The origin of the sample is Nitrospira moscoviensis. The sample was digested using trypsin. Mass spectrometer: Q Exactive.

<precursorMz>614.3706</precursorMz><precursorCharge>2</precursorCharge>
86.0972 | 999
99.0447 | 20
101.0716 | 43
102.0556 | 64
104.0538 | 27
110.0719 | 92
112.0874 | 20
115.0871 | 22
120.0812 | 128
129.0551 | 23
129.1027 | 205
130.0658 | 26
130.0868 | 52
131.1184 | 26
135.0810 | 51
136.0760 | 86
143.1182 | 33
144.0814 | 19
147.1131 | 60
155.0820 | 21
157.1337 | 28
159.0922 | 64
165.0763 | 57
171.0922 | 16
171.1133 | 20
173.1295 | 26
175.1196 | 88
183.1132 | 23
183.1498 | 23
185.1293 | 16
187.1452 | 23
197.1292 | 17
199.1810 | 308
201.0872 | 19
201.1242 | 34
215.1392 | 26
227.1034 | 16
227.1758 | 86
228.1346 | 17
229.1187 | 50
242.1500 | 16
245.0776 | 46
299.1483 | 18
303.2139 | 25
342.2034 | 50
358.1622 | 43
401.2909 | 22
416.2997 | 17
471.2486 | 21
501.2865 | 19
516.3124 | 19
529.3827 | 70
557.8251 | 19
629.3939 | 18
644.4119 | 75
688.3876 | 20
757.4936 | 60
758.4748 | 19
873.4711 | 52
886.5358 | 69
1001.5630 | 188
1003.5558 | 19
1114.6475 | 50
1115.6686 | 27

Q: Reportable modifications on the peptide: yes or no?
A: No modification to report.

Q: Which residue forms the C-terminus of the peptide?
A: K (lysine).

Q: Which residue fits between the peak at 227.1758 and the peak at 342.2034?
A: The gap amounts to 115.0276; the matching residue is aspartate (D) at residue mass 115.0269.

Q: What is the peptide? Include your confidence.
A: ILDELDLLRK (prob. 99%)

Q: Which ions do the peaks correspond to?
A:
  86.0972 imm L/I
  199.1810 a2
  129.1027 y1-H2O
  1001.5630 y8
  227.1758 b2
  644.4119 y5
  529.3827 y4
  886.5358 y7
  102.0556 imm E
  757.4936 y6
  147.1131 y1
  130.0868 y1-NH3
  229.1187 int. LD
  1114.6475 y9
  342.2034 b3
  245.0776 int. DE
  358.1622 int. LDE
  201.1242 int. LD-CO
  303.2139 y2
  471.2486 b4
  112.0874 imm R-NH3
  557.8251 y9++
  501.2865 y8++
  416.2997 y3

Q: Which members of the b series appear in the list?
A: b2, b3 and b4.

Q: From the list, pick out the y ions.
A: y1, y2, y3, y4, y5, y6, y7, y8 and y9.

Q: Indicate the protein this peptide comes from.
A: Cell shape-determining protein MreB (mreB, A0A0K2G8L5), residues 329 to 338.